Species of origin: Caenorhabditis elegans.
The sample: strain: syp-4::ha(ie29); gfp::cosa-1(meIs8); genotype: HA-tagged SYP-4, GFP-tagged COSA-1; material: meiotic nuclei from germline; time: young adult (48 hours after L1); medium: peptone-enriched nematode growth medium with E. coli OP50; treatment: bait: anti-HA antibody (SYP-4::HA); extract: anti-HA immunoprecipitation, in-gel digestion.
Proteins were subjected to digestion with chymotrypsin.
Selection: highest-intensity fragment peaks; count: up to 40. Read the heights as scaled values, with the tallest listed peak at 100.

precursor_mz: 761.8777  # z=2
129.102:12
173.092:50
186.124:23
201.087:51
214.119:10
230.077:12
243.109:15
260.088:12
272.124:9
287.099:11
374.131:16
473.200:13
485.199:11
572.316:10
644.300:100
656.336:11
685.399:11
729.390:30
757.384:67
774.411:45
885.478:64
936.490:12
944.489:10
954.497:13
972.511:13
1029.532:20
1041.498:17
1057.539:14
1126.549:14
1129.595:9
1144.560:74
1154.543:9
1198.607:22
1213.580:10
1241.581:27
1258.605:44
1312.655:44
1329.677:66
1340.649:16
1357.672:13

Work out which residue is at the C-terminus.
Phenylalanine, symbol F.

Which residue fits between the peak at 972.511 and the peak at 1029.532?
Subtraction gives 57.021, which matches the residue mass of glycine (G) (57.021).

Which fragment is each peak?
201.087,b2 +AE
272.124,b3 +A
644.300,b6 +TRD
757.384,b7 +I
885.478,b8 +K
972.511,b9 +S
1029.532,b10 +G
1144.560,b11 +D
1258.605,b12 +N
1357.672,b13 +V
954.497,b9-H2O
1126.549,b11-H2O
1241.581,b12-NH3
1340.649,b13-NH3
173.092,a2
729.390,a7
1329.677,a13
186.124,int. NV-CO
214.119,int. NV
230.077,int. DN
260.088,int. SGD
287.099,int. GDN
374.131,int. SGDN

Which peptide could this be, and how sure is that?
AEATRDIKSGDNVF
Reliability: secure
Not ruled out: -

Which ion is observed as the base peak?
Peak at m/z 644.300, assigned b6: the first 6 residues (AEATRD), charge 1+.

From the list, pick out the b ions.
b2, b3, b6, b7, b8, b9, b10, b11, b12 and b13.